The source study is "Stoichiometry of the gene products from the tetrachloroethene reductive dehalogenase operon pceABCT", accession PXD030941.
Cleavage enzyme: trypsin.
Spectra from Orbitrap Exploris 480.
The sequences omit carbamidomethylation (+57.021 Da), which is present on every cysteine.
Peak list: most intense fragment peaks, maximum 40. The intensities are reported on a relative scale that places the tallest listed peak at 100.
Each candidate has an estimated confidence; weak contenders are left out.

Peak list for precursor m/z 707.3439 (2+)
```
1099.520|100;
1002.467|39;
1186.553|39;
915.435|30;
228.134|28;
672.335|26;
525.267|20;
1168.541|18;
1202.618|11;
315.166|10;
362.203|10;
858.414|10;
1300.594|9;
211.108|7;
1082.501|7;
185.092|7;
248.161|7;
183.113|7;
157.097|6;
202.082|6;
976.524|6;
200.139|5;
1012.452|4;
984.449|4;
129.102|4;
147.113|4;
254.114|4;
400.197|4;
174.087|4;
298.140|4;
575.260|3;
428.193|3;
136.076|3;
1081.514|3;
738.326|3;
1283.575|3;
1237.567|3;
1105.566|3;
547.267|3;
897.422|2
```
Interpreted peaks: y1 (147.11); y2 (248.16); y3 (362.20); y4 (525.27); y5 (672.34); y6 (858.41); y7 (915.44); y8 (1002.47); y9 (1099.52); y10 (1186.55); y11 (1300.59); b2 (228.13); b3 (315.17); y1-H2O (129.10); y7-H2O (897.42); y8-H2O (984.45); y9-H2O (1081.51); y9-NH3 (1082.50); y10-H2O (1168.54); y11-NH3 (1283.58); b2-NH3 (211.11); b3-NH3 (298.14); a2 (200.14); internal SP-CO (157.10); internal NS-CO (174.09); internal SP (185.09); internal NS (202.08); internal PSGW (428.19); internal PSGWF (575.26); internal PSGWFY (738.33); imm(Y) (136.08)
Proposed sequence: INSPSGWFYNTK (very strong, 99%)
Modified residues: none | Formula: C66H92N16O19 | Calculated monoisotopic mass: 1412.6725 Da | Precursor error: +0.6 ppm | Residues whose order the peaks leave open: none